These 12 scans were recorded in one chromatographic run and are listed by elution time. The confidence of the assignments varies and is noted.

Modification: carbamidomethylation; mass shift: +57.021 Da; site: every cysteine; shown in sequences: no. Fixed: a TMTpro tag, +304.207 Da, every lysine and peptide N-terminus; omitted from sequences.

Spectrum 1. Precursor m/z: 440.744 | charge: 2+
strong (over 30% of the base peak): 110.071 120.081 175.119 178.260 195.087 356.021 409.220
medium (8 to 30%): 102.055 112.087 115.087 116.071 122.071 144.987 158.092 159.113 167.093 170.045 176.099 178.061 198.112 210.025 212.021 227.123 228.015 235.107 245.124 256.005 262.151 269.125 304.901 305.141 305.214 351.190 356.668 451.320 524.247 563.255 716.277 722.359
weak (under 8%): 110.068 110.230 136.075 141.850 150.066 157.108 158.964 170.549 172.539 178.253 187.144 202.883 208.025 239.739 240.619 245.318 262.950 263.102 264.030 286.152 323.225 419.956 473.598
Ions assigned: -
Leading candidate: unassigned
Neutral mass: 879.473 Da

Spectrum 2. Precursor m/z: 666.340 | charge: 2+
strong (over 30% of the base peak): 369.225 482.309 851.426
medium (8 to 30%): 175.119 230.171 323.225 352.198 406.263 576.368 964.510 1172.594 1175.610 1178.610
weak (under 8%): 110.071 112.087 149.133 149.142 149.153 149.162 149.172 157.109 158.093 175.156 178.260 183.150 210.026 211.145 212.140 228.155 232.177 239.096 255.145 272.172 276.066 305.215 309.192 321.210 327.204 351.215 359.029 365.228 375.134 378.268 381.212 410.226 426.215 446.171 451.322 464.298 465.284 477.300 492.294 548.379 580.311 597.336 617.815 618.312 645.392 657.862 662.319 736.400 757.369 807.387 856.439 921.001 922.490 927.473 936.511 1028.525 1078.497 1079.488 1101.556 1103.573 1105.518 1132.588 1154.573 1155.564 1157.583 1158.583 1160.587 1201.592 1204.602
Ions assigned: -
Leading candidate: no confident match
Neutral mass: 1330.665 Da
Part of the spectrum fits: TAVCDIPPR (2+, m/z 666.87): y1+ 175.12, y2+ 272.17, y3+ 369.23, b2+ 477.30, y4+ 482.31, b3+ 576.37, y5+ 597.34, b4+ 736.40, y6+ 757.37, b5+ 851.43, y7+ 856.44, y8+ 927.47, b6+ 964.51

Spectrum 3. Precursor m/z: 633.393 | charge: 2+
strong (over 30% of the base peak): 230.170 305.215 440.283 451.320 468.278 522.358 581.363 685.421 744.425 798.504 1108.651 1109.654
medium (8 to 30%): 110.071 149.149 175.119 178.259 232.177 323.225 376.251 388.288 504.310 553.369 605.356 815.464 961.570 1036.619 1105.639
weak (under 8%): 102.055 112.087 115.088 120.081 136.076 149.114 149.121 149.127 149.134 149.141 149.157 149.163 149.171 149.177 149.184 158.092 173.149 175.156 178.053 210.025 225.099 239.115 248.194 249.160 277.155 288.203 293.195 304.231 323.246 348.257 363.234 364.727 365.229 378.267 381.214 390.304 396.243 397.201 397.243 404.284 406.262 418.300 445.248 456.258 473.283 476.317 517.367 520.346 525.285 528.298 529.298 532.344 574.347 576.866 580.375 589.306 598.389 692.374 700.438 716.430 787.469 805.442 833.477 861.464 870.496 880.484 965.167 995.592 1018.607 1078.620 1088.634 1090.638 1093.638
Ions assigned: -
Leading candidate: no confident match
Neutral mass: 1264.771 Da

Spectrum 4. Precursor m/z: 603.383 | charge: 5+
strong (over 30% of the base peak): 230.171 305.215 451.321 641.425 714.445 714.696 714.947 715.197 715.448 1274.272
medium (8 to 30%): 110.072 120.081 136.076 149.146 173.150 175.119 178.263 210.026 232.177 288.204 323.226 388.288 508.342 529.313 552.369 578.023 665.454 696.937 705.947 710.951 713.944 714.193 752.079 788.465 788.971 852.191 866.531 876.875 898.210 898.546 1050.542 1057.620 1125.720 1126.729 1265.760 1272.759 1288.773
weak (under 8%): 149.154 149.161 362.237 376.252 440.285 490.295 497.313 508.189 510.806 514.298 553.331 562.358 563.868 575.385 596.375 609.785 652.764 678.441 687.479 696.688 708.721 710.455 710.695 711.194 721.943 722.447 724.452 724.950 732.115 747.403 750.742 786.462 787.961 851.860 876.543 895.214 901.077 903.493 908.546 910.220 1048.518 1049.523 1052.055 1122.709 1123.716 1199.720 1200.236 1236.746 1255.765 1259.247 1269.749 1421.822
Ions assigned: -
Leading candidate: none found
Neutral mass: 3011.879 Da

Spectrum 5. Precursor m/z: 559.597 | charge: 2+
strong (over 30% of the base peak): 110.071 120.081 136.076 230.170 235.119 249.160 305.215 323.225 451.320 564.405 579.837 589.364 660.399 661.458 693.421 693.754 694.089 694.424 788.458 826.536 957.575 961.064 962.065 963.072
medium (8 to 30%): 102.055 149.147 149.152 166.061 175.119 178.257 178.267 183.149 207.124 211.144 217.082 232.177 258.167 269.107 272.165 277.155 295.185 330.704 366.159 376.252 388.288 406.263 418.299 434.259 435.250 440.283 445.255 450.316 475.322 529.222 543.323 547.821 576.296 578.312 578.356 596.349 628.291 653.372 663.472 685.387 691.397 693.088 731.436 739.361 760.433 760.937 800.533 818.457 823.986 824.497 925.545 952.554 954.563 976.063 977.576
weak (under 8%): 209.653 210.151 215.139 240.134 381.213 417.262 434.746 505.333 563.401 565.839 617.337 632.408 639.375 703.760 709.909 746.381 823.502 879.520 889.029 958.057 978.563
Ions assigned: -
Leading candidate: none found
Neutral mass: 1117.179 Da

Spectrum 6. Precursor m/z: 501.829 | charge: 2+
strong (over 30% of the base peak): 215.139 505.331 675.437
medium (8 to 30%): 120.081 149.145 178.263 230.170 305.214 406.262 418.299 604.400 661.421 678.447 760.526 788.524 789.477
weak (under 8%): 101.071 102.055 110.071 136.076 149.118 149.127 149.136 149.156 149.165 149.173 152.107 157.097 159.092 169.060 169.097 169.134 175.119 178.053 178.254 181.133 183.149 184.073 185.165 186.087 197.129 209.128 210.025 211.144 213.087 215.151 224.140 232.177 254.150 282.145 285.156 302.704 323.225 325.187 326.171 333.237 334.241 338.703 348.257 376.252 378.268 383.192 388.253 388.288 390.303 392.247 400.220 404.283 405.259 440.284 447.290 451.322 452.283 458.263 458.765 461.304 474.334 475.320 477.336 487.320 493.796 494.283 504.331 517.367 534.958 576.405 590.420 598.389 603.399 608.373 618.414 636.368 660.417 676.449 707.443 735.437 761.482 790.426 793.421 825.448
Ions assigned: -
Leading candidate: unassigned
Neutral mass: 1001.643 Da

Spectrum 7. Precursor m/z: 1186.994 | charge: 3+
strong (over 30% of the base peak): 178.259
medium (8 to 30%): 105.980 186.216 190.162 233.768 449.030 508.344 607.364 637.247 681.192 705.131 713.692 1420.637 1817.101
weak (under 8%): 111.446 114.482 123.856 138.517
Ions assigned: -
Leading candidate: no reliable match
Neutral mass: 3557.960 Da

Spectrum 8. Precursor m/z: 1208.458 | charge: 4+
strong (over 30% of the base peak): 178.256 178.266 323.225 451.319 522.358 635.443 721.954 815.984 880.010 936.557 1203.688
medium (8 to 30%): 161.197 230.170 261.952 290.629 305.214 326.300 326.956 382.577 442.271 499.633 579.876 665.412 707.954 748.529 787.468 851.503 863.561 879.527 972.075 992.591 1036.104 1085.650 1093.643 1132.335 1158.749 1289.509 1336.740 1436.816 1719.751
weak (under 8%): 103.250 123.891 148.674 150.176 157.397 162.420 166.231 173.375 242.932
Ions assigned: -
Leading candidate: no peptide assigned
Neutral mass: 4829.803 Da

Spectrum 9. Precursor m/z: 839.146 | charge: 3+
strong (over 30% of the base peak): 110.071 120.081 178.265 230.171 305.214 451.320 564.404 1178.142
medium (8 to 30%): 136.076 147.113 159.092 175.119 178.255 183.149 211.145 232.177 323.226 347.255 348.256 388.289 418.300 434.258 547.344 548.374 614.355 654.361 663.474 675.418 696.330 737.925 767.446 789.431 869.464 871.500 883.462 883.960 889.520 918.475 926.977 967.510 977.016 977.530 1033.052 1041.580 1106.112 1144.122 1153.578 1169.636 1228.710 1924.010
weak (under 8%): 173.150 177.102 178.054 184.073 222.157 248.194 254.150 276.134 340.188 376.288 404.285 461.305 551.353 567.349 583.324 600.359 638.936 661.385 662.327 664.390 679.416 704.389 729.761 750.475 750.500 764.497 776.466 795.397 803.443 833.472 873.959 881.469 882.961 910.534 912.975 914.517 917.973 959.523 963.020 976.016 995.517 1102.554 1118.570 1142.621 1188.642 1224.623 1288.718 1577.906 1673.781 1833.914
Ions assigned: -
Leading candidate: none found
Neutral mass: 2514.416 Da
Part of the spectrum fits: ELNARPLEVFMCSVLK (3+, m/z 838.81): y1+ 451.32, b2+ 547.34, y2+ 564.40, b3+ 661.39, y3+ 663.47, y4+ 750.50, y5+ 910.53, y6+ 1041.58, y7+ 1188.64

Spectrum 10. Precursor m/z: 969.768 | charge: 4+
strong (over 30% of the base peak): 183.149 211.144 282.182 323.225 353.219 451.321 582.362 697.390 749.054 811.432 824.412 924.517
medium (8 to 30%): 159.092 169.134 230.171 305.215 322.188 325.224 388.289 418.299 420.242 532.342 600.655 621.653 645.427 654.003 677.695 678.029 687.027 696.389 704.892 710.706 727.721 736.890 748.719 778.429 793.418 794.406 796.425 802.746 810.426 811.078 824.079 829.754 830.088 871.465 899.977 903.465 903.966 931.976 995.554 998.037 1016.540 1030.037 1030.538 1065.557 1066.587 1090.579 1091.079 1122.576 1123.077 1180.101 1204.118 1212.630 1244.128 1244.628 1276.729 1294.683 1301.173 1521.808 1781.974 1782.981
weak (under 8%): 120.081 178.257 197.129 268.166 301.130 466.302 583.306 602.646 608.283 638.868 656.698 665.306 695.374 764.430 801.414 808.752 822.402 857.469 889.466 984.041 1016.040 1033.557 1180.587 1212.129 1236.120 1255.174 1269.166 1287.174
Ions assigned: -
Leading candidate: unknown
Neutral mass: 3875.043 Da

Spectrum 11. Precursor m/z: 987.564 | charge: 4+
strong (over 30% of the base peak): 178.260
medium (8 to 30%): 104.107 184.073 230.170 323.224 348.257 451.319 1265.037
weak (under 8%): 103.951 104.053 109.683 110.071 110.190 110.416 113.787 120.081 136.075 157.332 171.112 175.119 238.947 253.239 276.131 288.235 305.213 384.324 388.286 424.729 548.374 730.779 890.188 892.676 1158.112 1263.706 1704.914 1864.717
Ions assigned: -
Leading candidate: none found
Neutral mass: 3946.227 Da

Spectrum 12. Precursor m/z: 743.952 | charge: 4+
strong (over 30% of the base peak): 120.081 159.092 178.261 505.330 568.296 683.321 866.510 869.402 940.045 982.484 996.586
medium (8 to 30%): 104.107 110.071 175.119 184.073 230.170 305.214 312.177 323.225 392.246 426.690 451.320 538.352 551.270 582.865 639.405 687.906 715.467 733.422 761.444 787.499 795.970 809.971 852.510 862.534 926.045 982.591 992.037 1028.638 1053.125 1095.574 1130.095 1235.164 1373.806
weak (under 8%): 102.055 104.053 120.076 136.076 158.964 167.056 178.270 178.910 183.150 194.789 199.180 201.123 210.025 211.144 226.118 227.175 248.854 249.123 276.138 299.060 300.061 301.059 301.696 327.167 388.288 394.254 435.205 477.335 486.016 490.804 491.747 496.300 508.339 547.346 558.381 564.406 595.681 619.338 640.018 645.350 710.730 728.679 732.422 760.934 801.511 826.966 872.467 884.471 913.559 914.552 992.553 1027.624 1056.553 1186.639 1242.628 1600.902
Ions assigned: -
Leading candidate: no confident match
Neutral mass: 2971.779 Da
Part of the spectrum fits: SLPIFEVQRPFLFLLWDQQHR (4+, m/z 744.17): y1+ 175.12, y2+ 312.18, b2+ 505.33, y4+ 568.30, y5+ 683.32, b4+ 715.47, b5+ 862.53, y6+ 869.40, y7+ 982.48, y8+ 1095.57

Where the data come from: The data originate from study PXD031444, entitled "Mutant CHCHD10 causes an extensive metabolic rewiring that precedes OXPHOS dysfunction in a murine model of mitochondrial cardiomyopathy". The specimen is from Mus musculus. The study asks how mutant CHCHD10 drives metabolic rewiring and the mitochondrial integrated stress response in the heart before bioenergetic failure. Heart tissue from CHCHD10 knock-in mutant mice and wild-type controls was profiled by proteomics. Conditions of this sample: material: heart. Protein cleavage by trypsin. The measurements used Orbitrap Fusion Lumos as the mass spectrometer and HCD for fragmentation.